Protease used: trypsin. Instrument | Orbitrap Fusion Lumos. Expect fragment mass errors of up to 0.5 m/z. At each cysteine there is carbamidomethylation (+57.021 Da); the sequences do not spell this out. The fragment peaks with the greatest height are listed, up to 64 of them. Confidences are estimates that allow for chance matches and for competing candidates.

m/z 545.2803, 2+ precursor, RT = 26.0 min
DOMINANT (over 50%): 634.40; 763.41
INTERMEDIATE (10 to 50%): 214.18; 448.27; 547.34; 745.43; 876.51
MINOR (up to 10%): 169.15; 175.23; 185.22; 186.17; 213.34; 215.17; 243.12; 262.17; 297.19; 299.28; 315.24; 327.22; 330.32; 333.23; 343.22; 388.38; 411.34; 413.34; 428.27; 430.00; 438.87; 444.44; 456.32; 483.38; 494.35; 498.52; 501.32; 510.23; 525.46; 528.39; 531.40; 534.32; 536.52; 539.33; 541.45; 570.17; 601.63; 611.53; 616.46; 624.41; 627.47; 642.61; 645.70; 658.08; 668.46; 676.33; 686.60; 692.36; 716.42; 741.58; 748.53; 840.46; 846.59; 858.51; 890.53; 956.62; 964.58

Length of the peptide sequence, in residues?
Number of residues: 11.

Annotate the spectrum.
ion	m/z
b3	214.18
a4	299.28
y3-H2O	315.24
b4	327.22
y3	333.23
a5	428.27
y8(2+)	438.87
y4	448.27
b5	456.32
b6-H2O	525.46
parent-H2O(2+)	536.52
y5	547.34
y6-H2O	616.46
y6	634.40
y7-H2O	745.43
y7	763.41
y8	876.51

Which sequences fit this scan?
GGVIESVDASR
Confidence in the match: 99%

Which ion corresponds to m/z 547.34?
You are looking at y5 at m/z 547.34, which corresponds to the last 5 residues (VDASR), charge 1+.

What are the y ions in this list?
y3, y4, y5, y6, y7 and y8.

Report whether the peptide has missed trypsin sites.
None.

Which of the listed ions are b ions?
b3, b4 and b5.